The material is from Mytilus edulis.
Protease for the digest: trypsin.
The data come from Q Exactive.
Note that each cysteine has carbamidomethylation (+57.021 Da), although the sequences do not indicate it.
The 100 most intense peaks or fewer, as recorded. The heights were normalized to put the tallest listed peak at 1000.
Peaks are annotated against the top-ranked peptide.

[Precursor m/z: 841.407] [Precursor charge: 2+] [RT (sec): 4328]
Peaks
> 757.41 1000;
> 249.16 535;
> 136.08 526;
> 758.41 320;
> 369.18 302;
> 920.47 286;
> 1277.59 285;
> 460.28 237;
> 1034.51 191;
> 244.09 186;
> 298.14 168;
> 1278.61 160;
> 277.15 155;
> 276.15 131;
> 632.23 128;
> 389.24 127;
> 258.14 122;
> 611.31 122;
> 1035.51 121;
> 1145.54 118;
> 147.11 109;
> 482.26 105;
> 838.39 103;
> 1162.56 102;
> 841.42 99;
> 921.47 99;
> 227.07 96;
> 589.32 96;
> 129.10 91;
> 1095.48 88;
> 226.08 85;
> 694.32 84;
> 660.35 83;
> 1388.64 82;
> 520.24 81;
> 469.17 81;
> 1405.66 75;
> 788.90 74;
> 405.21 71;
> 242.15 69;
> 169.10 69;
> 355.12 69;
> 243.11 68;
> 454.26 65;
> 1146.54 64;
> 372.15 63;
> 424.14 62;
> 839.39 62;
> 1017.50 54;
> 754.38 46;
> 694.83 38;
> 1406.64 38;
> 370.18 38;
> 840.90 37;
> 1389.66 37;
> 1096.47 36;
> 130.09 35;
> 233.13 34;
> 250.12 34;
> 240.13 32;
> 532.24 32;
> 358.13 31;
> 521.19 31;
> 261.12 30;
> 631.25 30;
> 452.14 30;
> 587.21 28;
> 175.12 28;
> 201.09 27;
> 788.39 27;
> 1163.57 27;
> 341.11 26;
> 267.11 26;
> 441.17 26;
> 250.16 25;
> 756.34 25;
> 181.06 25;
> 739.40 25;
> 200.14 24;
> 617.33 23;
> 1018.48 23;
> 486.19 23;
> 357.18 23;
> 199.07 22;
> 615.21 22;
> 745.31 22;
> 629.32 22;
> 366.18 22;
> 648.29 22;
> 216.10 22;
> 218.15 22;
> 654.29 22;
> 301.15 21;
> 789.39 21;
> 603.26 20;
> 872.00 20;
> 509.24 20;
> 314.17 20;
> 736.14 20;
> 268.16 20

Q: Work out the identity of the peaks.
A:
147.11 y(1)
276.15 y(2)
389.24 y(3)
460.28 y(4)
589.32 y(5)
660.35 y(6)
757.41 y(7)
920.47 y(8)
1034.51 y(9)
1162.56 y(10)
1277.59 y(11)
1405.66 y(12)
277.15 b(2)
405.21 b(3)
520.24 b(4)
648.29 b(5)
1406.64 b(12)
129.10 y(1)-H2O
130.09 y(1)-NH3
258.14 y(2)-H2O
739.40 y(7)-H2O
1017.50 y(9)-NH3
1145.54 y(10)-NH3
694.32 y(12)-H2O^2
745.31 b(6)-NH3
1388.64 b(12)-H2O
249.16 a(2)
169.10 int PA
201.09 int AE
216.10 int QD-CO
242.15 int LQ
243.11 int QN
244.09 int QD
261.12 int YP
298.14 int PAE
314.17 int EAI
357.18 int LQD
358.13 int DQN
369.18 int PAEA
372.15 int QDQ
482.26 int PAEAI
486.19 int QDQN
521.19 int DQNY
611.31 int PAEAIE
136.08 Imm-Y
250.16 a(2) 13C
370.18 int PAEA 13C
694.83 y(12)-H2O^2 13C
758.41 y(7) 13C
921.47 y(8) 13C
1035.51 y(9) 13C
1146.54 y(10)-NH3 13C
1163.57 y(10) 13C

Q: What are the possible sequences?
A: YLQDQNYPAEAIEK, probability 99%

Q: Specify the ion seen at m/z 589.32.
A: The ion y(5) gives the peak at m/z 589.32; it corresponds to the last 5 residues (EAIEK), charge 1+.